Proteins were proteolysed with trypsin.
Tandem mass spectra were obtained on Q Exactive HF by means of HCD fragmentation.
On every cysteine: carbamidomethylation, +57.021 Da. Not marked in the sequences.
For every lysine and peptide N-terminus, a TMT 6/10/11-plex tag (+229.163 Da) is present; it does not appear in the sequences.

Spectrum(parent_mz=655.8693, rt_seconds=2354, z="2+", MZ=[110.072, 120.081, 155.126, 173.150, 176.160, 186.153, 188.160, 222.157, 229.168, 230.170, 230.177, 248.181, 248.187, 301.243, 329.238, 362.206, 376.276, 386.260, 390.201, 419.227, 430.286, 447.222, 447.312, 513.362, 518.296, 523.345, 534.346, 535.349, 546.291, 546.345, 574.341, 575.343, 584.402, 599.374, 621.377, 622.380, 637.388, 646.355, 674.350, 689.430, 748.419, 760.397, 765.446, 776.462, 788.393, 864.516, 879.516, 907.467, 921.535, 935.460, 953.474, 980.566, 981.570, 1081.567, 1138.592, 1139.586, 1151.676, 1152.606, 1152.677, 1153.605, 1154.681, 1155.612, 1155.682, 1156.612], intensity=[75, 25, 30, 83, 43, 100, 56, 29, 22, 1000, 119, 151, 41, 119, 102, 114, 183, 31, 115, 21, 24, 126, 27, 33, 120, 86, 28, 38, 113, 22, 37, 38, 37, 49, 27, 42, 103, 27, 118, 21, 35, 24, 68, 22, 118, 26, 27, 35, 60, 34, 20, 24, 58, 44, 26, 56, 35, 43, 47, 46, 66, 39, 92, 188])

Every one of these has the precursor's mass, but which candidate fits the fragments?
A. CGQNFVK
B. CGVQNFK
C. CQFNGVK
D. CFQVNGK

B, sequence CGVQNFK. Matched b and y ion counts: 6 for A, 12 for B, 4 for C and 4 for D.

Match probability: 0.99
Identified fragments:
| m/z | ion |
|---|---|
| 120.081 | imm F |
| 230.170 | whole tag |
| 362.206 | a1 |
| 376.276 | y1 |
| 390.201 | b1 |
| 419.227 | a2 |
| 447.222 | b2 |
| 518.296 | a3 |
| 523.345 | y2 |
| 546.291 | b3 |
| 637.388 | y3 |
| 646.355 | a4 |
| 674.350 | b4 |
| 748.419 | y4-NH3 |
| 760.397 | a5 |
| 765.446 | y4 |
| 788.393 | b5 |
| 864.516 | y5 |
| 907.467 | a6 |
| 921.535 | y6 |
| 935.460 | b6 |